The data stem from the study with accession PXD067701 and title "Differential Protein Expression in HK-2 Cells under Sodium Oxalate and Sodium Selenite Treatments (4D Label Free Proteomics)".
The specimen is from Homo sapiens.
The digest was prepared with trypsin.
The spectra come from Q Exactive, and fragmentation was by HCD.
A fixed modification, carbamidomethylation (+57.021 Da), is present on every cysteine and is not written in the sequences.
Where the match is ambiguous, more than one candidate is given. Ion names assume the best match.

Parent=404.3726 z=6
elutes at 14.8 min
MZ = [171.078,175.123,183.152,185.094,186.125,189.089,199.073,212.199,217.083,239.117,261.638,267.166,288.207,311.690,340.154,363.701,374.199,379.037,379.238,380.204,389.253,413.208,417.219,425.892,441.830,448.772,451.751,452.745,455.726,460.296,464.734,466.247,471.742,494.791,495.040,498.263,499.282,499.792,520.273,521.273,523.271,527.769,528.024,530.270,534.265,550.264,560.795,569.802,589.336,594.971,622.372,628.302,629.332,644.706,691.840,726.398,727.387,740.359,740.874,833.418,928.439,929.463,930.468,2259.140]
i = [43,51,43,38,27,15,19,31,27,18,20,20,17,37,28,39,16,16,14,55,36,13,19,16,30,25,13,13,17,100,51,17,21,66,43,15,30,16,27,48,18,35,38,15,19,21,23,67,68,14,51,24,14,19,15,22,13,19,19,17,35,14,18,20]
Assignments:
- y1+, 175.123
- y2+, 288.207
- y3+, 389.253
- y4+, 460.296
- y5+, 589.336
- y6+, 726.398
- y6++, 363.701
- y8+, 928.439
- y8++, 464.734
- y9++, 521.273
- y10++, 569.802
- y10+++, 380.204
- y11+++, 425.892
- y16+++, 628.302
- b2+, 217.083
- y3-H2O++, 186.125
- y8-H2O++, 455.726
- y10-H2O++, 560.795
- y11-H2O++, 629.332
- b2-H2O+, 199.073
- b5-NH3++, 261.638
- a2+, 189.089
- internal PISD, 413.208
- internal PISDH, 550.264
Shortlist:
* TDPPKTHMTHHPISDHEATLR [0.99]
Chemical formula: C103H161N33O33S
Precursor error: +10.9 ppm
Explained intensity: 46%
Backbone bonds with an ion: 12 of 20
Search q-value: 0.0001
Precursor neutral mass: 2420.192 Da